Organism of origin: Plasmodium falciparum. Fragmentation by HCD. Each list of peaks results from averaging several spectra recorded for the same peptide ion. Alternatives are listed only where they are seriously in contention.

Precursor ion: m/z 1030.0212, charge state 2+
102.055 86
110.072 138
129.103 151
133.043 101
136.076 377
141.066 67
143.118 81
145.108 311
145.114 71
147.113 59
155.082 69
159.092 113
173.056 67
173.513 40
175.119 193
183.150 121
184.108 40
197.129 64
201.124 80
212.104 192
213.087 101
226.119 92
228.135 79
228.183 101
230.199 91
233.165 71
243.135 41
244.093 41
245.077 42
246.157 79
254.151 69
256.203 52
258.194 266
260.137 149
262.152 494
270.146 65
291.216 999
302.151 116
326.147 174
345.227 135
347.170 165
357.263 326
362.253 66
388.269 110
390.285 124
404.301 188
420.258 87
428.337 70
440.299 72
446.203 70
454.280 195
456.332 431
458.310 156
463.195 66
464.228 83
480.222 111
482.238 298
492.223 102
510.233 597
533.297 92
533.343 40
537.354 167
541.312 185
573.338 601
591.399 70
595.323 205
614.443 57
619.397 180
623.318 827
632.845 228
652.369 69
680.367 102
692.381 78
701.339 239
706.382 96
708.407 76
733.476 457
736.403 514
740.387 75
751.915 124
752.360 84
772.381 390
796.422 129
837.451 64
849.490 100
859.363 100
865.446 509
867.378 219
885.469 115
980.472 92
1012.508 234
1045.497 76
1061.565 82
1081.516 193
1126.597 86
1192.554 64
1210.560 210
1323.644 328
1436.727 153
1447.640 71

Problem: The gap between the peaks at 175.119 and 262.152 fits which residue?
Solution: With a residue mass of 87.032, serine (S) matches the gap of 87.033.

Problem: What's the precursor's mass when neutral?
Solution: Applying (m/z − 1.00728) × 2 yields 2058.028 Da.

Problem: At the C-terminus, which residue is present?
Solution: Arginine, symbol R.

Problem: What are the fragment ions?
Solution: 175.12 y1, 262.15 y2, 980.47 y8, 1081.52 y9, 1210.56 y10, 1323.64 y11, 1436.73 y12, 260.14 b1, 347.17 b2, 510.23 b3, 623.32 b4, 736.40 b5, 849.49 b6, 1192.55 y10-H2O, 492.22 b3-H2O, 1061.57 b8-H2O, 482.24 a3, 595.32 a4, 708.41 a5, 102.06 immonium E, 136.08 immonium Y, 145.11 cleaved tag

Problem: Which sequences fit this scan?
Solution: (itraq4)-DSYLILETLPTEYDSR
Certainty: 0.99
Close rivals: none found

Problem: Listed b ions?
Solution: b1, b2, b3, b4, b5 and b6.

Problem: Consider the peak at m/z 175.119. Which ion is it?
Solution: That's y1 at m/z 175.119, in other words the last residue (R), charge 1+.